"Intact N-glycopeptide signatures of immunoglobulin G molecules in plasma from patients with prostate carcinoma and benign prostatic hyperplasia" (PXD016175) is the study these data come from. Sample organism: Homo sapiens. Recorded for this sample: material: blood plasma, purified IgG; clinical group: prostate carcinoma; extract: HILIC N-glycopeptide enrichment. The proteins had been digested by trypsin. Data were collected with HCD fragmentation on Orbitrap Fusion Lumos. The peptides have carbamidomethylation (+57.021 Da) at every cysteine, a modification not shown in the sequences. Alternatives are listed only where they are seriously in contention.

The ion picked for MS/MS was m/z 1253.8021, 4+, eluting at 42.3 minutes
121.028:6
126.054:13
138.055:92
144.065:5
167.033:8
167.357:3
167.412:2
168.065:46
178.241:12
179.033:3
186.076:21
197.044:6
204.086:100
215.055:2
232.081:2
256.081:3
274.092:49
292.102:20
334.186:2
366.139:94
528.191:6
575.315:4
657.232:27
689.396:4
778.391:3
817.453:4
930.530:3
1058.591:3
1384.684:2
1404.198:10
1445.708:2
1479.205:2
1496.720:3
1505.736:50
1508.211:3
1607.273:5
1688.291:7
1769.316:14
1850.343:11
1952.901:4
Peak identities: {"575.315": "y6", "689.396": "b6", "817.453": "b7 +Q", "930.530": "b8 +L", "1058.591": "b9 +Q", "138.055": "ox HexNAc fragment", "144.065": "ox HexNAc fragment", "168.065": "ox HexNAc-2H2O", "186.076": "ox HexNAc-H2O", "204.086": "ox HexNAc", "274.092": "ox NeuAc-H2O", "292.102": "ox NeuAc", "366.139": "ox HexHexNAc", "528.191": "ox Hex2HexNAc", "657.232": "ox HexHexNAcNeuAc", "1404.198": "Y0^2+", "1505.736": "Y1^2+", "1607.273": "Y2^2+", "1688.291": "Y3^2+", "1769.316": "Y4^2+", "1850.343": "Y5^2+", "334.186": "internal PVH"}
Sequences that fit:
  LEPVHLQLQCMSQEQLAQVAAN[+2204.7724]ATK (90%)
Mods: an N-glycan of composition HexNAc4Hex5NeuAc2 on N22
Molecular formula: C203H335N41O100S2
Calculated monoisotopic mass: 5011.1830 Da
Mass error: -0.7 ppm
Backbone bonds with an ion: 5 of 24
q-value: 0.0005
Protein match: N-acetylmuramoyl-L-alanine amidase (PGLYRP2, Q96PD5)
Order taken from the database: L1-L6, C10-V19, A20-K25